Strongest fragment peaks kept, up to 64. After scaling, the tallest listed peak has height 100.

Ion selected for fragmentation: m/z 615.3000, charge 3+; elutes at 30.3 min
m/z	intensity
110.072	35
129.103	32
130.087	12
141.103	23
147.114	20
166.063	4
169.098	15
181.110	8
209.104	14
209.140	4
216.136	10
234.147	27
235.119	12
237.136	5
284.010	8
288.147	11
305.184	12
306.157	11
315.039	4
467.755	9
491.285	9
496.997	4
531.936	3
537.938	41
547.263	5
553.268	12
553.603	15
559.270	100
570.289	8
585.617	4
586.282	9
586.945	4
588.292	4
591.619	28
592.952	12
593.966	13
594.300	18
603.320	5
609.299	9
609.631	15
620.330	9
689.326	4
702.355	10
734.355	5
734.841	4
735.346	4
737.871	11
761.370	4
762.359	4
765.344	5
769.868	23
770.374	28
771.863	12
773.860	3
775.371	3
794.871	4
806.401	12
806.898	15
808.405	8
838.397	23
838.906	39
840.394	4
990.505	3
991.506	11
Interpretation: APHAM(ox)DRDWKESVASK
Reliability: 99%
Chemical formula: C78H122N24O26S; Calculated monoisotopic mass: 1842.8683 Da; Precursor mass error: +5.4 ppm; Intensity explained: 70%; Order taken from the database: M5-D6, R7-D8, W9-K10, S12-V13
Peak labels:
110.072	35	H immonium
129.103	32	y1-H2O
130.087	12	y1-NH3
141.103	23	a2
147.114	20	y1
166.063	4	unknown
169.098	15	b2
181.110	8	unknown
209.104	14	unknown
209.140	4	unknown
216.136	10	y2-H2O
234.147	27	y2
235.119	12	unknown
237.136	5	unknown
284.010	8	unknown
288.147	11	b3-H2O
305.184	12	y3
306.157	11	b3
315.039	4	unknown
467.755	9	y8^2
491.285	9	y5
496.997	4	unknown
531.936	3	unknown
537.938	41	unknown
547.263	5	unknown
553.268	12	unknown
553.603	15	unknown
559.270	100	y14^3
570.289	8	unknown
585.617	4	unknown
586.282	9	unknown
586.945	4	unknown
588.292	4	unknown
591.619	28	y15^3
592.952	12	unknown
593.966	13	precursor-CH4SO^3
594.300	18	precursor-CH4SO^3+i
603.320	5	y10^2
609.299	9	precursor-H2O^3
609.631	15	precursor-NH3^3
620.330	9	y6
689.326	4	unknown
702.355	10	y12-CH4SO^2
734.355	5	y12^2
734.841	4	unknown
735.346	4	unknown
737.871	11	y13-CH4SO^2
761.370	4	unknown
762.359	4	unknown
765.344	5	unknown
769.868	23	y13^2
770.374	28	y13^2+i
771.863	12	unknown
773.860	3	unknown
775.371	3	unknown
794.871	4	unknown
806.401	12	y14-CH4SO^2
806.898	15	y14-CH4SO^2+i
808.405	8	unknown
838.397	23	y14^2
838.906	39	y14^2+i
840.394	4	b15-H2O^2
990.505	3	unknown
991.506	11	unknown

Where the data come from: organism=Homo sapiens. Protease for the digest: trypsin. Fragmentation by HCD.